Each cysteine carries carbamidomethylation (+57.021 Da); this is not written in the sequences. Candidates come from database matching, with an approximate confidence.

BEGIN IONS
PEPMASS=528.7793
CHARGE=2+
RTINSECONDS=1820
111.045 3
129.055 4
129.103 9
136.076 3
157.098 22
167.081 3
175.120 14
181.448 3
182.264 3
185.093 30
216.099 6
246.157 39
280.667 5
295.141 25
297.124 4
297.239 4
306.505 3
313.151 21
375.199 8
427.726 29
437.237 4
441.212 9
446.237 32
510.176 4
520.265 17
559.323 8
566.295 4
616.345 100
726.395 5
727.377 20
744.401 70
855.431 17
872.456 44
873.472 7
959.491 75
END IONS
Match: PSQQGLAEAR
Chance of being right: 99%
Theoretical neutral mass: 1055.5360 Da
Error: +7.6 ppm
Bond coverage: 9 of 9
Source protein: Phosphatidylinositol-3,5-bisphosphate 3-phosphatase MTMR14 (MTMR14, Q8NCE2)
Residues: 502-511
Observed mass: 1055.544 Da
Assigned peaks: y(6)+ at 616.35; y(9)+ at 959.49; y(7)+ at 744.40; y(8)+ at 872.46; y(2)+ at 246.16; y(4)+ at 446.24; b(2)+ at 185.09; y(8)-H2O++ at 427.73; b(3)-H2O+ at 295.14; a(2)+ at 157.10; b(3)+ at 313.15; y(7)-NH3+ at 727.38; prec-NH3++ at 520.27; y(8)-NH3+ at 855.43; y(1)+ at 175.12; b(4)+ at 441.21; y(5)+ at 559.32; y(3)+ at 375.20; int(SQ) at 216.10; y(7)-H2O+ at 726.40; b(2)-H2O+ at 167.08

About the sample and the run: In terms of species, the sample is from Homo sapiens. The technique used to fragment the peptides was HCD.